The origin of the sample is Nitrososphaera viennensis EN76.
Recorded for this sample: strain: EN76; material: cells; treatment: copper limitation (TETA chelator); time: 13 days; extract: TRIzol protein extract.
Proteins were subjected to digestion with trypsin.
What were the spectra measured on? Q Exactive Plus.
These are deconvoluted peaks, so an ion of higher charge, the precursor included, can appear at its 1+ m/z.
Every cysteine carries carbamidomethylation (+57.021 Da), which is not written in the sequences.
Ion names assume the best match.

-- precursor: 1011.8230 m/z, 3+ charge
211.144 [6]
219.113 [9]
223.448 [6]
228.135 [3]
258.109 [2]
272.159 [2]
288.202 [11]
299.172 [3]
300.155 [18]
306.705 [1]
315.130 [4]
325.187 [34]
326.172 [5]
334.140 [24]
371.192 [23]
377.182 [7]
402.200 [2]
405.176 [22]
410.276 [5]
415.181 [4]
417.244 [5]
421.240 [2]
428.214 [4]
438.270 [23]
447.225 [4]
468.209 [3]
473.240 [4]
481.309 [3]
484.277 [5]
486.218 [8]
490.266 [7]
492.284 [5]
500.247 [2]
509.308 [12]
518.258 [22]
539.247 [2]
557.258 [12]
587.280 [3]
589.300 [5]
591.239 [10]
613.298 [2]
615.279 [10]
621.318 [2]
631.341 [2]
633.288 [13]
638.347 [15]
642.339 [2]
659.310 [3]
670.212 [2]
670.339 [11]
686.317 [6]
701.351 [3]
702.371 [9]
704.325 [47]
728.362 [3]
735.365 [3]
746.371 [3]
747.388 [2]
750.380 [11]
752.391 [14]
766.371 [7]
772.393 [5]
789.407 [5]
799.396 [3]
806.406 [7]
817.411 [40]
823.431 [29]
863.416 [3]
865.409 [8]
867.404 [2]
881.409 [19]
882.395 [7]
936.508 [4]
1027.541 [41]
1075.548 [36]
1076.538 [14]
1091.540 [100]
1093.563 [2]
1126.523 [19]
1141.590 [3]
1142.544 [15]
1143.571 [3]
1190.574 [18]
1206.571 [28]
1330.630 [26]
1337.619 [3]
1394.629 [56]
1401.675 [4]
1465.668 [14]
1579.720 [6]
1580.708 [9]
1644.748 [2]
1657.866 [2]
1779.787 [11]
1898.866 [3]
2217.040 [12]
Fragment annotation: 211.144 internal-IP | 219.113 b2 | 228.135 internal-LN | 258.109 internal-ADA | 288.202 y2 | 299.172 internal-NLA | 300.155 internal-DAL | 315.130 internal-AEN | 325.187 internal-PLN | 326.172 internal-DPI | 334.140 b3 | 371.192 internal-ADAL | 377.182 a4 | 405.176 b4 | 415.181 internal-DALD | 417.244 y3 | 428.214 internal-NLAE | 438.270 internal-IPLN | 490.266 a5 | 500.247 b5-H2O | 509.308 internal-PLNLA | 518.258 b5 | 615.279 b6-H2O | 633.288 b6 | 638.347 internal-PLNLAE | 686.317 b7-H2O | 704.325 b7 | 766.371 y6 | 799.396 b8-H2O | 817.411 b8 | 881.409 y7 | 1027.541 b10 | 1091.540 y9 | 1141.590 b11 | 1206.571 y10 | 1330.630 y12-CH4SO | 1337.619 y11 | 1394.629 y12 | 1401.675 y13-CH4SO | 1465.668 y13 | 1579.720 y14 | 1644.748 y15-CH4SO | 1779.787 y16 | 2217.040 y20
Possible identities: {"FADALDAIPLNLAENAGMDPIDTM[+15.9949]TELR": 0.50, "FADALDAIPLNLAENAGM[+15.9949]DPIDTMTELR": 0.50}
Too few site-determining ions to place the modification firmly.
Source protein: Archaeal thermosome (ths5, A0A060HJE7) | Organism: Nitrososphaera viennensis